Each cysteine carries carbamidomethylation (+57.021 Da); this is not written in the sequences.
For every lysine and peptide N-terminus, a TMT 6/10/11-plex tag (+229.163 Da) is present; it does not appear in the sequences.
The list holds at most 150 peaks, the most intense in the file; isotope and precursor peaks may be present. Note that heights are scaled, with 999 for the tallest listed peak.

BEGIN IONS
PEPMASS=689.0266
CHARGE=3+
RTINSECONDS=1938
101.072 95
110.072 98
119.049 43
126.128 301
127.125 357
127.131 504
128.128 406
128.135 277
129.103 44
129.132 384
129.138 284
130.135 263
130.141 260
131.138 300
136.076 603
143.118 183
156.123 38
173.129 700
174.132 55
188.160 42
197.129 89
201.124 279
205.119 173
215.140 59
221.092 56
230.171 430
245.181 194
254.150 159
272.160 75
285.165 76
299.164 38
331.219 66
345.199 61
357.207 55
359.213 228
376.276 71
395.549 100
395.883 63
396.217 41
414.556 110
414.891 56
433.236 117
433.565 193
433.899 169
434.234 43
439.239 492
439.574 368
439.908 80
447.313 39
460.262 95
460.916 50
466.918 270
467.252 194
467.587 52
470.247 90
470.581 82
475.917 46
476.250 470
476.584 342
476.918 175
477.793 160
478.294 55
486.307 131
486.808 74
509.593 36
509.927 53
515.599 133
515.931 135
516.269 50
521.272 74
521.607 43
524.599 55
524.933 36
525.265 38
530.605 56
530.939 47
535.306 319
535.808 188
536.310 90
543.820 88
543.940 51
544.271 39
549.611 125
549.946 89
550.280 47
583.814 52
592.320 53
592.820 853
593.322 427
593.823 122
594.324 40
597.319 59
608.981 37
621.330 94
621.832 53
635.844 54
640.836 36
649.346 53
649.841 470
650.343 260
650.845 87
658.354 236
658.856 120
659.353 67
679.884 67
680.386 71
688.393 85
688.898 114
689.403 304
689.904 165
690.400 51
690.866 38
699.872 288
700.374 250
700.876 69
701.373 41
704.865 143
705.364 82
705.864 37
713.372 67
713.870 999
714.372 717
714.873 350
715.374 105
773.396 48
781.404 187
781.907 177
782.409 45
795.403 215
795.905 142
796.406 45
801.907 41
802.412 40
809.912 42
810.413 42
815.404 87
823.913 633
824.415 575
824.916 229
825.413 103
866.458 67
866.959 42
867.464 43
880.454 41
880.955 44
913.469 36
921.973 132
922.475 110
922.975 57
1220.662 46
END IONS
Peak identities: 101.07 is imm. Q, 110.07 is imm. H, 126.13 is reporter ion, 127.13 is reporter ion, 127.13 is reporter ion, 128.13 is reporter ion, 128.14 is reporter ion, 129.13 is reporter ion, 129.14 is reporter ion, 130.14 is reporter ion, 130.14 is reporter ion, 131.14 is reporter ion, 136.08 is imm. Y, 173.13 is int. TV-CO, 174.13 is int. TV-CO isotope, 197.13 is int. IT-H2O, 201.12 is int. TV, 205.12 is y2, 215.14 is int. IT, 221.09 is int. YG, 230.17 is whole tag, 254.15 is int. GIT-H2O, 272.16 is int. GIT, 299.16 is b3 2+, 331.22 is a1, 359.21 is b1, 460.26 is b2, 477.79 is b4 2+, 478.29 is b4 2+ isotope, 535.31 is b5 2+, 535.81 is b5 2+ isotope, 536.31 is b5 2+ 2nd isotope, 583.81 is b6-H2O 2+, 592.82 is b6 2+, 593.32 is b6 2+ isotope, 593.82 is b6 2+ 2nd isotope, 594.32 is b6 2+ 3rd isotope, 597.32 is b3, 621.33 is b7 2+, 621.83 is b7 2+ isotope, 640.84 is b8-H2O 2+, 649.84 is b8 2+, 650.34 is b8 2+ isotope, 650.85 is b8 2+ 2nd isotope, 704.87 is b9-H2O 2+, 705.36 is b9-H2O 2+ isotope, 705.86 is b9-H2O 2+ 2nd isotope, 713.87 is b9 2+, 714.37 is b9 2+ isotope, 714.87 is b9 2+ 2nd isotope, 715.37 is b9 2+ 3rd isotope, 795.40 is b10 2+, 795.91 is b10 2+ isotope, 796.41 is b10 2+ 2nd isotope, 815.40 is b11-NH3 2+, 823.91 is b11 2+, 824.42 is b11 2+ isotope, 824.92 is b11 2+ 2nd isotope, 825.41 is b11 2+ 3rd isotope, 880.45 is b12 2+, 880.96 is b12 2+ isotope, 921.97 is b13-H2O 2+, 922.48 is b13-H2O 2+ isotope, 922.98 is b13-H2O 2+ 2nd isotope
First choice: ETHKDDGGQYGITVS (99%)
Mods: only the fixed ones | Elemental formula: C83[13C]8H143N21[15N]2O31 | Theoretical neutral mass: 2064.0529 Da | Precursor mass error: +2.4 ppm | Explained intensity: 62% | Bonds covered: 13 of 14 | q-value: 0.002 | Observed mass: 2064.058 Da

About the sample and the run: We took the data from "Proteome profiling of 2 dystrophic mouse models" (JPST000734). The origin of the sample is Mus musculus. Protease for the digest: trypsin. Note that the data were acquired on Q Exactive with HCD fragmentation.